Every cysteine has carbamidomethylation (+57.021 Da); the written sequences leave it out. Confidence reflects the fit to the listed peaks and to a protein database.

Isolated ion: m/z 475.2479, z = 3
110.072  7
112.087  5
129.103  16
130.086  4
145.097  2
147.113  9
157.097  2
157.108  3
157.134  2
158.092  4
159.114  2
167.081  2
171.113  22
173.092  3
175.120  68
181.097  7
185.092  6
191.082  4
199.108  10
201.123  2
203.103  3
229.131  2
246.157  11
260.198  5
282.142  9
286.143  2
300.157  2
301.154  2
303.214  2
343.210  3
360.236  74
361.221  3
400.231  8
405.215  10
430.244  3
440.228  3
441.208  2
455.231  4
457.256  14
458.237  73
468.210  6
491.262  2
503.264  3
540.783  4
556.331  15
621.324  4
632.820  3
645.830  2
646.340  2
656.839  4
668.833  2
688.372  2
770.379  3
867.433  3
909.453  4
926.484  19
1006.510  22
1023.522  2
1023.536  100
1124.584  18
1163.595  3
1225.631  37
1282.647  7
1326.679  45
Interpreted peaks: 112.087 -> immonium R-NH3 | 157.097 -> int. PS-CO | 157.108 -> y1-H2O | 158.092 -> y1-NH3 | 167.081 -> int. PS-H2O | 171.113 -> a2 | 175.120 -> y1 | 181.097 -> b2-H2O | 185.092 -> int. PS | 199.108 -> b2 | 203.103 -> int. TT | 229.131 -> y2-NH3 | 246.157 -> y2 | 282.142 -> b3-H2O | 300.157 -> b3 | 400.231 -> y4 | 440.228 -> int. ADRP | 455.231 -> y9-NH3++ | 468.210 -> int. PPSAD | 503.264 -> y10-H2O++ | 556.331 -> y5 | 909.453 -> y9-NH3 | 926.484 -> y9 | 1023.536 -> y10 | 1124.584 -> y11 | 1225.631 -> y12 | 1326.679 -> y13
Assignment: PTTTPPSADRPGAR, secure
Intensity explained: 57% | Cleavages seen: 9 of 13 | Taxon: Streptomyces rimosus

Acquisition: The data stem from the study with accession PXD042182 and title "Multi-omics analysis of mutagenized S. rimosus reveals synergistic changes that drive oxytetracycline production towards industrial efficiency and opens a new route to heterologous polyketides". Organism of origin: Streptomyces rimosus subsp. rimosus. Recorded for this sample: material: cells. The protease used was trypsin. The mass spectrometer was Q Exactive HF. The software merged each recognised isotope cluster into one peak at charge 1.